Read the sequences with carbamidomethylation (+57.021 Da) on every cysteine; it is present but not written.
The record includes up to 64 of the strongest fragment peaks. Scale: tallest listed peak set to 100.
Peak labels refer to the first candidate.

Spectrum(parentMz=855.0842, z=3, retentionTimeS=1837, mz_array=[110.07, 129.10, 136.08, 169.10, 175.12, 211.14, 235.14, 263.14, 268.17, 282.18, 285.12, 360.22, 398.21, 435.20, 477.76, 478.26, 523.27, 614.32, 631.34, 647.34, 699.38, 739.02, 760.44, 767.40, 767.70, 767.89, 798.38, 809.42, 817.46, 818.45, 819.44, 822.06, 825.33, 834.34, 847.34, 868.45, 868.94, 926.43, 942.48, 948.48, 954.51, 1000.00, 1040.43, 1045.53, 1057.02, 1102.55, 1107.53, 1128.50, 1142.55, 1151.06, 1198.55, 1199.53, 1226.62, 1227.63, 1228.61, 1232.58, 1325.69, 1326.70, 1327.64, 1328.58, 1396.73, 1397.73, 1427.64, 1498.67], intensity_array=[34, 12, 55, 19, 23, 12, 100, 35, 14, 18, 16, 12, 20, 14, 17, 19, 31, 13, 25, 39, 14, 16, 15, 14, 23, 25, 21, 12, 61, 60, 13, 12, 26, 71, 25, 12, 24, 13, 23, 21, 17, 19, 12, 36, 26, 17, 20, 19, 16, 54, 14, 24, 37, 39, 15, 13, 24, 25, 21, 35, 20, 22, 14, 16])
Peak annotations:
175.12 → y1
647.34 → y7
760.44 → y8
817.46 → y9
954.51 → y10
477.76 → y10++
1226.62 → y14
1325.69 → y15
1396.73 → y16
767.40 → y17++
868.45 → y19++
1057.02 → y22++
1107.53 → y23++
1151.06 → y24++
767.70 → y24+++
1232.58 → y25++
263.14 → b2
1142.55 → b24-H2O++
235.14 → a2
110.07 → immonium H
136.08 → immonium Y
478.26 → y10++ isotope
868.94 → y19++ isotope
1227.63 → y14 isotope
1326.70 → y15 isotope
1397.73 → y16 isotope
Likeliest peptide: VYSTN(deam)DFTTHAVGGSAHGIGGTLGSR
Confidence in the match: toss-up, 50%
Close rivals: none in contention

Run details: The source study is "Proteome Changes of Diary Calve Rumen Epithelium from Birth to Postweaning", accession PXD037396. This sample is of Bos taurus origin. Cleavage enzyme: trypsin. Recorded with HCD fragmentation (instrument: Q Exactive HF).